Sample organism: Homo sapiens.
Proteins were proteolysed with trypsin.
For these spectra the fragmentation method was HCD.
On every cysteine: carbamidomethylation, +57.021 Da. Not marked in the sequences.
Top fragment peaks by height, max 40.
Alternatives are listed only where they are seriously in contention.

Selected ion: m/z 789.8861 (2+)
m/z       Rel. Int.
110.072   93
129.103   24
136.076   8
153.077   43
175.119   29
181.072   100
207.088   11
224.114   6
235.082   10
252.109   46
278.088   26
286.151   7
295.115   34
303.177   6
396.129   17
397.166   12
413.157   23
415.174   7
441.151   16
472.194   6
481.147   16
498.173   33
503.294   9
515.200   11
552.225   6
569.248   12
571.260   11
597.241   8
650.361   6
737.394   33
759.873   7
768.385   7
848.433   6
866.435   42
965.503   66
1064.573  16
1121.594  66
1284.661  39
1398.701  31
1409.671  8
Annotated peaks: 110.072 is imm. H, 136.076 is imm. Y, 153.077 is a1, 175.119 is y1, 181.072 is b1, 278.088 is b2-17, 286.151 is y2-17, 295.115 is b2, 303.177 is y2, 441.151 is b3-17, 498.173 is b4-17, 503.294 is y4, 515.200 is b4, 597.241 is b5-17, 650.361 is y5, 737.394 is y6, 848.433 is y7-18, 866.435 is y7, 965.503 is y8, 1064.573 is y9, 1121.594 is y10, 1284.661 is y11, 1398.701 is y12
Putative IDs:
1) (carb)-HNYGVVESFTVQR [0.99]
Modifications: carbamylation on the N-terminus; Error: -0.6 ppm; Share of listed intensity explained: 76%; Protein: HLA class II histocompatibility antigen, DRB1 beta chain (HLA-DRB1, P01911); Protein's organism: Homo sapiens